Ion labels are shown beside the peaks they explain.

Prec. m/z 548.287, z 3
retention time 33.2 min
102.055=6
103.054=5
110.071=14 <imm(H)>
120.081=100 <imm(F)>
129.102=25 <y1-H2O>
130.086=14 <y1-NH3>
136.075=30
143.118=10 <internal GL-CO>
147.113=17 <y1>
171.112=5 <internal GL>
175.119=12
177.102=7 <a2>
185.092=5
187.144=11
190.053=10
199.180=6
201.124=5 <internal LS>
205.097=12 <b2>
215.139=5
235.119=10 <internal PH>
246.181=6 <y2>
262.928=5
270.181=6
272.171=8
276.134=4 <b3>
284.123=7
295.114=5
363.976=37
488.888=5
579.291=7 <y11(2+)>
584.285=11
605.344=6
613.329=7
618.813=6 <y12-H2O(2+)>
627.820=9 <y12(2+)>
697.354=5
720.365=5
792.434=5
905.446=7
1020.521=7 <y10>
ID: FGAIPHGLSTDSDVVK
Reliability: very likely
Modified residues: none; Elemental formula: C73H115N19O24; Monoisotopic mass: 1641.8362 Da; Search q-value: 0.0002

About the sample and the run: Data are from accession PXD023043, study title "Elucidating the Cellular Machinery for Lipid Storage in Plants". Material from Nicotiana benthamiana was analysed. Sample conditions: material: leaf GFP affinity capture eluate; extract: GFP-Trap pull-down, in-gel trypsin digest. Cleaved with trypsin. Spectra were acquired on Q Exactive.